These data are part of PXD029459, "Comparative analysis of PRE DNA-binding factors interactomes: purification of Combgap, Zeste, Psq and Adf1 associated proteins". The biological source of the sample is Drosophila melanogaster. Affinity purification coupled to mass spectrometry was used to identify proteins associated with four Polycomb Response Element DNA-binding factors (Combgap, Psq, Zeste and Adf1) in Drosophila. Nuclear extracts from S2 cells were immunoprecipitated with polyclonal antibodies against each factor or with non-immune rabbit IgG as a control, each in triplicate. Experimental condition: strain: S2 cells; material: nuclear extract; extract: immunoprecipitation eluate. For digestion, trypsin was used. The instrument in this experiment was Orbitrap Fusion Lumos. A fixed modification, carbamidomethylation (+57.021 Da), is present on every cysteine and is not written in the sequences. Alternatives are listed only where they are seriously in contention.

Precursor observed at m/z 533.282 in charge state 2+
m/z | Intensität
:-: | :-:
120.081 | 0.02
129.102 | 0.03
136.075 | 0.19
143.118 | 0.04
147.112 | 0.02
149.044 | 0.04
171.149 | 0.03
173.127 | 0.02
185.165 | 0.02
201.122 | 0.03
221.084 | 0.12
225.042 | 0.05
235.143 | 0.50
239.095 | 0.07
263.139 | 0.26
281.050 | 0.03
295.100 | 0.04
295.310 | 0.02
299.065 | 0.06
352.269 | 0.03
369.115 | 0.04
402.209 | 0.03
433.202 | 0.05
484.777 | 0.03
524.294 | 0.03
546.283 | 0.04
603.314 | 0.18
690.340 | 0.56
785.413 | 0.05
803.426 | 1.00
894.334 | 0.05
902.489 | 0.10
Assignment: YVISGLNDGK
Chance of being right: 99%
PTMs: none
Molecular formula: C47H76N12O16
Calculated mass: 1064.5502 Da
Share of listed intensity explained: 81%
Cleavages seen: 7 of 9
Protein match: Uncharacterized protein (Ski8, Q9XZ19)
Neutral mass: 1064.549 Da
Stretches of unproven order: N7-G9
Marked peaks: y1-18 129.102; imm(Y) 136.075; y1 147.112; int. IS-28 173.127; int. IS 201.122; a2 235.143; b2 263.139; y8^2 402.209; y4 433.202; y5 546.283; y6 603.314; y7 690.340; y8-18 785.413; y8 803.426; y9 902.489